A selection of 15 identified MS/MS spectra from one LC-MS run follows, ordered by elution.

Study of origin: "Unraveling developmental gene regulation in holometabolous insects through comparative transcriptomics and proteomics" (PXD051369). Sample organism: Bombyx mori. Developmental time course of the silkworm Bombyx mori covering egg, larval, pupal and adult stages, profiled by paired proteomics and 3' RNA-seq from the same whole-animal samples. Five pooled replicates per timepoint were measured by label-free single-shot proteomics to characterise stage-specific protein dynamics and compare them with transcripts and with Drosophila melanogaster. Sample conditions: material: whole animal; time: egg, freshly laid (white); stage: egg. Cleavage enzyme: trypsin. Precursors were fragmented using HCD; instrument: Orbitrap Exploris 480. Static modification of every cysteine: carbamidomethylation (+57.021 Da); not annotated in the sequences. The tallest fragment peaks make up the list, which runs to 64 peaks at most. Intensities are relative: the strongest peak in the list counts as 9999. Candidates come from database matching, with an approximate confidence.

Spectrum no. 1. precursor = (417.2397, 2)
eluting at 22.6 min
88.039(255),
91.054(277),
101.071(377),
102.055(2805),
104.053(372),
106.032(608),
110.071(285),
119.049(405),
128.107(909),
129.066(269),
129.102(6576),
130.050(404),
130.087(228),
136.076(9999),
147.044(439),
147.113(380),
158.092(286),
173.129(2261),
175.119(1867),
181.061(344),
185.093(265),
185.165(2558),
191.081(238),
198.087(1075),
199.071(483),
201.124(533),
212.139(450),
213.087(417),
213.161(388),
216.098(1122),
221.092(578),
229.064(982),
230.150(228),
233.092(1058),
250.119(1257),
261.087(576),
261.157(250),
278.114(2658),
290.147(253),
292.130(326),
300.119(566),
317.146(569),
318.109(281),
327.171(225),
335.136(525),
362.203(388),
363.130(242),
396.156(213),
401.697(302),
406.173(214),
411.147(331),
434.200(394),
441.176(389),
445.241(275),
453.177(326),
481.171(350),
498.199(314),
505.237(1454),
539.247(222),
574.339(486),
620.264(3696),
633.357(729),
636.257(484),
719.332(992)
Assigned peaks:
129.102  y1-H2O+
130.087  y1-NH3+
147.113  y1+
173.129  a2+
201.124  b2+
261.157  y2+
362.203  y3+
633.357  y6+
Putative IDs:
1. TVATVTNK	0.90
Matched intensity: 19%; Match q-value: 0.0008; Neutral mass: 832.465 Da; Stretches of unproven order: T1-V2, A3-V5

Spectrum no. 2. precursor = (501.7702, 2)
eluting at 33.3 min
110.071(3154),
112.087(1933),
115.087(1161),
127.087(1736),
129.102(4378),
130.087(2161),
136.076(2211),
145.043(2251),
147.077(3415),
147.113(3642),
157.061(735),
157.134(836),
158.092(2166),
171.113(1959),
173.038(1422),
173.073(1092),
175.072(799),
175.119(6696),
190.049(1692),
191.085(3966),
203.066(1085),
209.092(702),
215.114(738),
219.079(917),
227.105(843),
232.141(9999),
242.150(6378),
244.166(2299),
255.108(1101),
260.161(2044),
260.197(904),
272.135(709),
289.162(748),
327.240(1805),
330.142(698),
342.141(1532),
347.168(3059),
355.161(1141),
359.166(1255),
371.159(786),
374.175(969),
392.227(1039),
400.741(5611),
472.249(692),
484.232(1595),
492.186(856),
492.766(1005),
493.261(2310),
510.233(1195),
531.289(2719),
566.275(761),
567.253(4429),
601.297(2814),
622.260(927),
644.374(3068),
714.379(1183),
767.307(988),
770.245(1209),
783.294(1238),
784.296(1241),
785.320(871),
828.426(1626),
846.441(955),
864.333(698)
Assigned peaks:
112.087  immonium R-NH3
158.092  y1-NH3+
175.072  a2+
175.119  y1+
203.066  b2+
272.135  y2-NH3+
289.162  y2+
342.141  b3-NH3+
359.166  b3+
392.227  y6-NH3++
400.741  y6++
472.249  b4+
492.766  p-H2O++
493.261  p-NH3++
531.289  y4+
601.297  b5+
644.374  y5+
714.379  b6+
828.426  b7+
Putative IDs:
1. SDRIEINR	0.99
Matched intensity: 31%; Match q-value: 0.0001; Neutral mass: 1001.526 Da; Stretches of unproven order: S1-D2

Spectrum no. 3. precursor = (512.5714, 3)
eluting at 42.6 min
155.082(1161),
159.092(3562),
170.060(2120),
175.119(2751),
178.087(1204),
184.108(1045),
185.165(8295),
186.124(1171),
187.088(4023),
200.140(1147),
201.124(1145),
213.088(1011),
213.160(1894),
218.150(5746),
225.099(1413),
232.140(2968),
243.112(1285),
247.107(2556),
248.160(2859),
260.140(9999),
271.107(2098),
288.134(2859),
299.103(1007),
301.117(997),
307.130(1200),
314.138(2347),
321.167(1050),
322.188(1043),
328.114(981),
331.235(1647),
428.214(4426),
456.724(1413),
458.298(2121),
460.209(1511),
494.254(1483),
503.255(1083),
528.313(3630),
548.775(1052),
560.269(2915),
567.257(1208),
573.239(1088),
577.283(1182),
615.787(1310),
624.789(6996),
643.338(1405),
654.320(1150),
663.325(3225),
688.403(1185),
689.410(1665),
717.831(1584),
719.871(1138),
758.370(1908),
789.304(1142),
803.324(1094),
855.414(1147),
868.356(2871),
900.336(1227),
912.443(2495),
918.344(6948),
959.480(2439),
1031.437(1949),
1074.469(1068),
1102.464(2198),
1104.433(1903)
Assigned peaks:
159.092  immonium W
200.140  y2-H2O+
201.124  y2-NH3+
218.150  y2+
260.140  a2+
288.134  b2+
331.235  y3+
560.269  y10++
615.787  y11-H2O++
624.789  y11++
717.831  y12++
Putative IDs:
1. TWESERGEDDLAK	0.90
Matched intensity: 27%; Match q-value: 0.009; Neutral mass: 1534.692 Da; Stretches of unproven order: S4-D10, A12-K13
Likely interfering peptide: LGPDDPNVAK, 2+, precursor 513.27. Ions: y5+ 528.313, y6+ 643.338, y7+ 758.370, y9+ 912.443

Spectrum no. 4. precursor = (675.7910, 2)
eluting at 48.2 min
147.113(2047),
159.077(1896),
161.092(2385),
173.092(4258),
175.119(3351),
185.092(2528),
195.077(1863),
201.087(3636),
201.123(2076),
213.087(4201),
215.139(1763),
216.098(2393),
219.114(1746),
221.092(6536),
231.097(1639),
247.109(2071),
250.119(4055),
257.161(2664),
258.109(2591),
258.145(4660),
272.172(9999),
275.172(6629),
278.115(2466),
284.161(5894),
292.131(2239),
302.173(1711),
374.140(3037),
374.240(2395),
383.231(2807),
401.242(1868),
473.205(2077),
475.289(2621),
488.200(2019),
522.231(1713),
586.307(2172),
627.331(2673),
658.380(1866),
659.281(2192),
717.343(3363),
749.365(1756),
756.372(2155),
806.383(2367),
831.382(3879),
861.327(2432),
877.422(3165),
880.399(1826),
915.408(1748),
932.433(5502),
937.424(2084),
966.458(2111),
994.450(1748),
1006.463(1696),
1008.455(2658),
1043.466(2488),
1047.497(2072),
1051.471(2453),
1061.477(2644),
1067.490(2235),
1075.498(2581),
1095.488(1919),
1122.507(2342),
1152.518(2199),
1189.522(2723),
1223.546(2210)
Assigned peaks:
159.077  b2+
161.092  y2+
488.200  b5+
861.327  b8+
Putative IDs:
1. TGAEEPM[Oxidation]EVETAA	0.90
Matched intensity: 5%; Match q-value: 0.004; From protein: Peptidase M24 domain-containing protein (101746307, A0A8R2AWE7); Protein's organism: Bombyx mori; Neutral mass: 1349.567 Da; Stretches of unproven order: T1-G2, A3-E5, P6-E8, V9-T11

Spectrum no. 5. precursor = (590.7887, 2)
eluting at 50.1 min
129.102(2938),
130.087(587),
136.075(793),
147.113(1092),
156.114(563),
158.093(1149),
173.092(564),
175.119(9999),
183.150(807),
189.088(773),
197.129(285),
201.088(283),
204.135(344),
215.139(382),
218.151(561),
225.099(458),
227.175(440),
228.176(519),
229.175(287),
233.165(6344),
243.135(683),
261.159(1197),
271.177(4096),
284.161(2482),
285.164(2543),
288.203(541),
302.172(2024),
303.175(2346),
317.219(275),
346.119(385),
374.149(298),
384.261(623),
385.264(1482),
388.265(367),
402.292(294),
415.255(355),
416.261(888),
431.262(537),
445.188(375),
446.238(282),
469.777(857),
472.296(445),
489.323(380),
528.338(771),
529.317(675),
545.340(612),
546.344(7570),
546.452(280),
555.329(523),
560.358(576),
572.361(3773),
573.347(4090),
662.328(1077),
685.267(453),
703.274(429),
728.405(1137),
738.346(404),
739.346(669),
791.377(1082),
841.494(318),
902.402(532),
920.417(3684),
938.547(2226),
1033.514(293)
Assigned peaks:
129.102  y1-H2O+
130.087  y1-NH3+
147.113  y1+
218.151  y2+
233.165  a2+
261.159  b2+
317.219  y3+
346.119  int. ACN
374.149  int. CNV
431.262  y4+
445.188  int. ACNV
662.328  y6+
791.377  y7+
902.402  y8-H2O+
920.417  y8+
1033.514  y9+
Putative IDs:
1. FIEEACNVAK	0.99
Matched intensity: 25%; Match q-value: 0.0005; Neutral mass: 1179.563 Da; Stretches of unproven order: A5-C6

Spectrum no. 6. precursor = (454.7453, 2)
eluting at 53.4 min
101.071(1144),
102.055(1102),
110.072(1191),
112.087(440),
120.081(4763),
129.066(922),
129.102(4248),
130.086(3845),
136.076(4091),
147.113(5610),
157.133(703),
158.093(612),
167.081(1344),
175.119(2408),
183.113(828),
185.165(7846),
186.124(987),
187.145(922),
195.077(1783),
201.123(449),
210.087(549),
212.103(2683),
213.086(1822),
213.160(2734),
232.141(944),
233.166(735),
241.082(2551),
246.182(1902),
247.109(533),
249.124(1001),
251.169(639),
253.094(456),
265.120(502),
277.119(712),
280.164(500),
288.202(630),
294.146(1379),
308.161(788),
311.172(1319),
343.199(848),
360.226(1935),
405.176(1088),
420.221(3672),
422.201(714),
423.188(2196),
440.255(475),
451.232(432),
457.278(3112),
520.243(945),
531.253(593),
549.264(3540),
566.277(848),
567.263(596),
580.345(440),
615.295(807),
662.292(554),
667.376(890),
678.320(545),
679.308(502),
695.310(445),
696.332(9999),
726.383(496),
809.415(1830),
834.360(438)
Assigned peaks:
102.055  immonium E
112.087  immonium R-NH3
120.081  immonium F
158.093  y1-NH3+
175.119  y1+
185.165  a2+
213.160  b2+
232.141  y2+
360.226  b3+
420.221  y4+
531.253  y5-H2O+
549.264  y5+
678.320  y6-H2O+
679.308  y6-NH3+
696.332  y6+
809.415  y7+
Putative IDs:
1. VLFESTGR	0.99
Matched intensity: 41%; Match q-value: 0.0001; From protein: MHD domain-containing protein (A0A8R1WIT7); Protein's organism: Bombyx mori; Neutral mass: 907.476 Da; Stretches of unproven order: S5-T6

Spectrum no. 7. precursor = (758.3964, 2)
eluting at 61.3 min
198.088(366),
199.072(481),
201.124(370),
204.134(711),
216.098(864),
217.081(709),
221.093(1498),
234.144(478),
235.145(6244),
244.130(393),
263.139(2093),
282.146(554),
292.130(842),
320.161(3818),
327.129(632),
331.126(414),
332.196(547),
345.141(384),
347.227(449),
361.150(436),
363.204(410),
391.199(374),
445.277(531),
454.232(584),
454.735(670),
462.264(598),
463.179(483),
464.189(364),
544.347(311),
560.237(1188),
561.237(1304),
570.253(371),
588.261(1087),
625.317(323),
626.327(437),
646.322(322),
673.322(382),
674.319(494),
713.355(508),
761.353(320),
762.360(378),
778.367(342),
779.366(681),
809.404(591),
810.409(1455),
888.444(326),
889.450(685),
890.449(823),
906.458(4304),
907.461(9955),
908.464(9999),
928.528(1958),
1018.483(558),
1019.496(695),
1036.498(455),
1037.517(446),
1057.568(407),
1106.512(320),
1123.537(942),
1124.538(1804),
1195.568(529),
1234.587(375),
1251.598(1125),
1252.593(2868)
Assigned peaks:
198.088  b2-H2O+
199.072  b2-NH3+
204.134  y2+
216.098  b2+
331.126  b3+
332.196  y3+
445.277  y4+
544.347  y5+
570.253  b5-H2O+
588.261  b5+
928.528  y8+
1057.568  y9+
Putative IDs:
1. TNDKEPTWVLQGK	0.90
Matched intensity: 11%; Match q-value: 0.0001; Neutral mass: 1514.778 Da; Stretches of unproven order: T1-N2, P6-W8, G12-K13
Likely interfering peptide: VYGASEPPSYDLSK, 2+, precursor 756.86. Ions: y2+ 234.144, b2+ 263.139, b3+ 320.161, y3+ 347.227, b4+ 391.199, y5+ 625.317, y7+ 809.404, y8+ 906.458

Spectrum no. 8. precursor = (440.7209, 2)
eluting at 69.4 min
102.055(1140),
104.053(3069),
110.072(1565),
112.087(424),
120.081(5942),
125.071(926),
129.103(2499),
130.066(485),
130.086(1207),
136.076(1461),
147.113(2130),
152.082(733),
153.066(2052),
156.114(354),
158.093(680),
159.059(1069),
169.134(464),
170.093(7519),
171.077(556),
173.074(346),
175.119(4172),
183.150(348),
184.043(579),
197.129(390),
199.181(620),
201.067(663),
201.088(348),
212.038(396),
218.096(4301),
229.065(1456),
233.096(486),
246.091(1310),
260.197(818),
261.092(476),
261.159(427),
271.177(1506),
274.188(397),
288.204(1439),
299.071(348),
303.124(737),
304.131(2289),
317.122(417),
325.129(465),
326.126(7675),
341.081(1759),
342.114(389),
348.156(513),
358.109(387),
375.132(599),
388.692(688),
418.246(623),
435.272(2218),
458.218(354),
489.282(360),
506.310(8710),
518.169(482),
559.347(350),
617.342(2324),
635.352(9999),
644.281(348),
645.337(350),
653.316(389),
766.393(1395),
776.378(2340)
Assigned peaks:
102.055  immonium E
104.053  immonium M
112.087  immonium R-NH3
120.081  immonium F
158.093  y1-NH3+
175.119  y1+
201.088  int. EA
218.096  a2+
229.065  b2-NH3+
233.096  int. ME-CO
246.091  b2+
261.092  int. ME
261.159  int. FL
271.177  y2-NH3+
288.204  y2+
348.156  int. EAF
358.109  b3-NH3+
375.132  b3+
418.246  y3-NH3+
435.272  y3+
489.282  y4-NH3+
506.310  y4+
617.342  y5-H2O+
635.352  y5+
766.393  y6+
Putative IDs:
1. NMEAFLR	0.99
Matched intensity: 54%; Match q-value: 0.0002; Neutral mass: 879.427 Da; Stretches of unproven order: none

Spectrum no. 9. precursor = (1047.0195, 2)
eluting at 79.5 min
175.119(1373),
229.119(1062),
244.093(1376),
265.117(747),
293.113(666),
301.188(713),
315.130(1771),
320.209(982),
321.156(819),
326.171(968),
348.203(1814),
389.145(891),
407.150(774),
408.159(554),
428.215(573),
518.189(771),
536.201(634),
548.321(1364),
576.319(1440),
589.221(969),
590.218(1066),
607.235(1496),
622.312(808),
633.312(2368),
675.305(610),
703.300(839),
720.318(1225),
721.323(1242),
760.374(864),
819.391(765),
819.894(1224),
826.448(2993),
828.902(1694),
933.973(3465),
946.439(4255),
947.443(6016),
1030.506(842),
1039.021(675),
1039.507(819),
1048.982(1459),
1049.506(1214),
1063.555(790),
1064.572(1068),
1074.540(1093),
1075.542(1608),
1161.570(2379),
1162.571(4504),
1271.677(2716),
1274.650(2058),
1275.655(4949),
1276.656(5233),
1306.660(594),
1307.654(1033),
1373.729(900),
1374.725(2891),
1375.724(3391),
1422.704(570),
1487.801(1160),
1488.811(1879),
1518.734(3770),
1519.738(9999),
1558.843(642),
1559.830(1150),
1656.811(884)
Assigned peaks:
175.119  y1+
265.117  a2+
293.113  b2+
315.130  int. NEA
389.145  b3-H2O+
407.150  b3+
428.215  int. NEAL
518.189  b4-H2O+
536.201  b4+
589.221  b5-H2O+
590.218  b5-NH3+
607.235  b5+
633.312  y5+
703.300  b6-NH3+
720.318  b6+
819.391  b7+
946.439  y8+
1074.540  y9+
1161.570  y10+
1274.650  y11+
1373.729  y12+
Putative IDs:
1. EYNEALVLSKPTDTWGNR	0.99
Matched intensity: 25%; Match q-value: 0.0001; From protein: 30K protein 4 (101747018, H9B437); Protein's organism: Bombyx mori; Neutral mass: 2092.024 Da; Stretches of unproven order: E1-Y2, P11-D13, T14-N17

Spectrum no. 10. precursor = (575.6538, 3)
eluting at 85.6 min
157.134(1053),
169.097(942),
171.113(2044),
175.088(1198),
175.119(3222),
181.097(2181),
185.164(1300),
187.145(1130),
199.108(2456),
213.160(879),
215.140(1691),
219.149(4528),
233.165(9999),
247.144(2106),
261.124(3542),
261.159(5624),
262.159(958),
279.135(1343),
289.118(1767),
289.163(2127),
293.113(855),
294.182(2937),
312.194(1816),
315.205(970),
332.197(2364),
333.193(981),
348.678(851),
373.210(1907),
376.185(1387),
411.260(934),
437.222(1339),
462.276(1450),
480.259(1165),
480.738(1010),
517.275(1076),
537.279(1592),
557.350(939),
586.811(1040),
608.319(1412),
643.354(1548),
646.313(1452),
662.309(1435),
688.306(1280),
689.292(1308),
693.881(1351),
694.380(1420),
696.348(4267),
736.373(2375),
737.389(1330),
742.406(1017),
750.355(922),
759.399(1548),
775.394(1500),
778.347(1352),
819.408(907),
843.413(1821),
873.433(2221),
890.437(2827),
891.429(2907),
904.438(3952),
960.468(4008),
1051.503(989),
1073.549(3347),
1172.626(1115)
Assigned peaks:
175.119  y1+
294.182  int. IPT-H2O
312.194  int. IPT
333.193  y3+
411.260  int. PTLV
437.222  y7++
480.259  y4+
480.738  y8++
537.279  y9++
586.811  y10++
608.319  y5+
643.354  y11++
693.881  y12++
694.380  y12++ iso1
736.373  y6+
742.406  y13++
873.433  y7+
960.468  y8+
1073.549  y9+
1172.626  y10+
Putative IDs:
1. AGIPTLVLSHQQFASR	0.99
Matched intensity: 29%; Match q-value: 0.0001; From protein: Trifunctional purine biosynthetic protein adenosine-3 (A0A8R1WJ54); Protein's organism: Bombyx mori; Neutral mass: 1723.940 Da; Stretches of unproven order: A1-I3, A14-S15

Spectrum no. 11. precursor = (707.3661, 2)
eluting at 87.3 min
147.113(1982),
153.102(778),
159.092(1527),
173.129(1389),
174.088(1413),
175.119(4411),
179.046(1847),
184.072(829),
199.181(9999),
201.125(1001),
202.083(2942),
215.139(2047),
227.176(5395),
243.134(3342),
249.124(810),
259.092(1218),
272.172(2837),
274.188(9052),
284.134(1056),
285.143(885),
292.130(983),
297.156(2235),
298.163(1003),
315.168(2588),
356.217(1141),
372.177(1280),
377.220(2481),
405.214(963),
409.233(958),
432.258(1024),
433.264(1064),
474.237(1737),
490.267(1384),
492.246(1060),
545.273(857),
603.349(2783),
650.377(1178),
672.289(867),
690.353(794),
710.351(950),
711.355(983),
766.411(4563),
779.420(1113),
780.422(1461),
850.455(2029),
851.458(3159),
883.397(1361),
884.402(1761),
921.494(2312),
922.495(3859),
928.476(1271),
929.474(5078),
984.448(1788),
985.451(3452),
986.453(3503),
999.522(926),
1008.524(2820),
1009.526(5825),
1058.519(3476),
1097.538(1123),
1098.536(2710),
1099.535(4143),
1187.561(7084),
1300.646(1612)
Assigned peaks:
175.119  y1+
199.181  a2+
227.176  b2+
274.188  y2+
356.217  b3+
372.177  int. LEE
490.267  y4+
603.349  y5+
766.411  y6+
929.474  y7+
1058.519  y8+
1187.561  y9+
1300.646  y10+
Putative IDs:
1. ILEEYYLTDVR	0.99
Matched intensity: 38%; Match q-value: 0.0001; From protein: Serpin-10 (100272175, C0J8G0); Protein's organism: Bombyx mori; Neutral mass: 1412.718 Da; Stretches of unproven order: T8-D9

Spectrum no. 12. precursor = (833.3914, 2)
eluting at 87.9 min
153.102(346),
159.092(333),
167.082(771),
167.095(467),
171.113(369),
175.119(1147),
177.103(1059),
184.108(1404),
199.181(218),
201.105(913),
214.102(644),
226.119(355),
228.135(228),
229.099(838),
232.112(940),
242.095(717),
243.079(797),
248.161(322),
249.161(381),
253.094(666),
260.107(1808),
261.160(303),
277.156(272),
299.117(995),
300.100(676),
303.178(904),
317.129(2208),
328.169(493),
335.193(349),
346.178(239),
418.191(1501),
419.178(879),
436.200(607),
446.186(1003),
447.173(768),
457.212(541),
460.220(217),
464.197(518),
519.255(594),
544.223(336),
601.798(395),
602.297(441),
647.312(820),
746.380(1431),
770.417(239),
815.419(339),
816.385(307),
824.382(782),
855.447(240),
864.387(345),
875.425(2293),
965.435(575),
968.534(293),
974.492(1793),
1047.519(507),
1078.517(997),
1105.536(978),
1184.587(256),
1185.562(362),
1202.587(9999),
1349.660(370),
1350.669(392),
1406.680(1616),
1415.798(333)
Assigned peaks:
175.119  y1+
201.105  int. PM-CO
228.135  int. VQ
229.099  int. PM
232.112  a2+
242.095  b2-H2O+
243.079  b2-NH3+
260.107  b2+
299.117  b3-H2O+
300.100  b3-NH3+
303.178  y2+
317.129  b3+
328.169  int. PMV
436.200  a4+
446.186  b4-H2O+
447.173  b4-NH3+
457.212  int. PMVE
464.197  b4+
519.255  y4+
544.223  b5-NH3+
601.798  y10++
602.297  y10++ iso1
647.312  y5+
746.380  y6+
824.382  p-H2O++
875.425  y7+
974.492  y8+
1105.536  y9+
1185.562  y10-NH3+
1202.587  y10+
1349.660  y11+
1350.669  y11+ iso1
1406.680  y12+
Putative IDs:
1. QMGFPMVEVQSEQR	0.99
Matched intensity: 71%; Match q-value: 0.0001; From protein: Aminopeptidase (101743240, I3VR81); Protein's organism: Bombyx mori; Neutral mass: 1664.768 Da; Stretches of unproven order: Q1-M2, S11-E12

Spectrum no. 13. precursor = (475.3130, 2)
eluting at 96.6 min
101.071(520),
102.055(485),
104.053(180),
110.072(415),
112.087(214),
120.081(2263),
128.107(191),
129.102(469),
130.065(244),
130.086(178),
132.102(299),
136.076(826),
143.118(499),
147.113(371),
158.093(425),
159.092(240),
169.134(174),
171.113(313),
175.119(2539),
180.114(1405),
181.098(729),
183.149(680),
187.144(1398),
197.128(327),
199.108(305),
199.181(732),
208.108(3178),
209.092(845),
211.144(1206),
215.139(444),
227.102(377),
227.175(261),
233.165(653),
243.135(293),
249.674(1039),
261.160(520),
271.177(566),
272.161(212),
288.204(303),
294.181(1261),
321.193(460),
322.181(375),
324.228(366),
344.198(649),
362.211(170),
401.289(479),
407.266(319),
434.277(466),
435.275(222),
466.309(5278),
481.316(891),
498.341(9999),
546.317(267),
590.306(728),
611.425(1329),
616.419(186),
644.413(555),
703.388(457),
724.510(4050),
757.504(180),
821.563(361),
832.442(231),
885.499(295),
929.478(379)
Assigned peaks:
101.071  a1+
112.087  immonium R-NH3
158.093  y1-NH3+
175.119  y1+
183.149  int. PL-CO
199.181  int. LL-CO
208.108  b2-H2O+
209.092  b2-NH3+
211.144  int. PL
227.175  int. LL
249.674  y4++
271.177  y2-NH3+
288.204  y2+
321.193  b3-H2O+
322.181  b3-NH3+
324.228  int. PLL
401.289  y3+
434.277  b4-H2O+
466.309  p-H2O++
481.316  y4-NH3+
498.341  y4+
611.425  y5+
644.413  b6-H2O+
724.510  y6+
757.504  b7-H2O+
821.563  y7+
Putative IDs:
1. QPLLPLIR	0.99
Matched intensity: 66%; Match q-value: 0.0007; From protein: Double-strand break repair protein (MRE11, Q9GZJ8); Protein's organism: Bombyx mori; Neutral mass: 948.611 Da; Stretches of unproven order: none

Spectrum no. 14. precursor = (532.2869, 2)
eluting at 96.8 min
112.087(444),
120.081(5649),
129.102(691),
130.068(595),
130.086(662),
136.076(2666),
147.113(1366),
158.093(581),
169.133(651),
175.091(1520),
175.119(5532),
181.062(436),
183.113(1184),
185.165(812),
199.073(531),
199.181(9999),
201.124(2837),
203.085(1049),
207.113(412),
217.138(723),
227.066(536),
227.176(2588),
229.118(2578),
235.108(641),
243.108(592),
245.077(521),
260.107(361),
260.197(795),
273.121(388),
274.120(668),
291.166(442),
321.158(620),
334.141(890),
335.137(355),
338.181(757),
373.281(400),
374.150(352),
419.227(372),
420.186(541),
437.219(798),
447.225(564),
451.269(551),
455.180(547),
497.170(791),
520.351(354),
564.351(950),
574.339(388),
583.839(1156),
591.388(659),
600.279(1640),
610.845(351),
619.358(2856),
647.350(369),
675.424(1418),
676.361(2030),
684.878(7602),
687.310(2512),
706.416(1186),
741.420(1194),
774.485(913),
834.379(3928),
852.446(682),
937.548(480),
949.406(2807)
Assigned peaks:
120.081  immonium F
129.102  y1-H2O+
130.086  y1-NH3+
147.113  y1+
227.066  b2-H2O+
245.077  b2+
260.197  y2+
373.281  y3+
455.180  b4-H2O+
520.351  y4+
591.388  y5+
706.416  y6+
Putative IDs:
1. EDLDAFLIK	0.90
Matched intensity: 15%; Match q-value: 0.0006; Neutral mass: 1062.559 Da; Stretches of unproven order: E1-D2
Likely interfering peptide: IDFSYFDR, 2+, precursor 531.75. Ions: y1+ 175.119, b2+ 229.118, y4+ 600.279, y5+ 687.310, y6+ 834.379, y7+ 949.406

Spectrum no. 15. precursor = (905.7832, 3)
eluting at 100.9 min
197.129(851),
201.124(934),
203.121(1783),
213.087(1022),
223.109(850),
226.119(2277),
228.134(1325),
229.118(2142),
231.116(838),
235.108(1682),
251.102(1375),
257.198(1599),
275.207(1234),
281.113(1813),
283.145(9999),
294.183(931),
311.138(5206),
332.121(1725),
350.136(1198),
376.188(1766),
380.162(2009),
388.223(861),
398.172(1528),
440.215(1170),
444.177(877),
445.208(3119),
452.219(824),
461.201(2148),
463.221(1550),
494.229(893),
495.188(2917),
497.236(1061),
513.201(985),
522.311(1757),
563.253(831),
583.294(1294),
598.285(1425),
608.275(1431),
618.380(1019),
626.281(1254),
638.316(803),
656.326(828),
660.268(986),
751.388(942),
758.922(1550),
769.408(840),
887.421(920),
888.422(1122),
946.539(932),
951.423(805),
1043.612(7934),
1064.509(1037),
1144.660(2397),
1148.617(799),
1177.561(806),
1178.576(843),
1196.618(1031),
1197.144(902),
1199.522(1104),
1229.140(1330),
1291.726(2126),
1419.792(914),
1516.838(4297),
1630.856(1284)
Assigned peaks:
226.119  int. PGA
257.198  y2-H2O+
275.207  y2+
283.145  a2+
311.138  b2+
440.215  int. PDIN
522.311  y9++
618.380  y5+
656.326  int. PSQLTE
758.922  y14++
946.539  y8+
1043.612  y9+
1144.660  y10+
1199.522  b10+
1291.726  y11+
1419.792  y13+
1516.838  y14+
1630.856  y15+
Putative IDs:
1. YFYDNGPDINPGAFTPSQLTEIKK	0.90
Matched intensity: 45%; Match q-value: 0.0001; From protein: Chorion peroxidase (Bm-pxt, A0A348B065); Protein's organism: Bombyx mori; Neutral mass: 2714.328 Da; Stretches of unproven order: Y1-F2, Y3-I9, G12-A13, S17-L19, T20-I22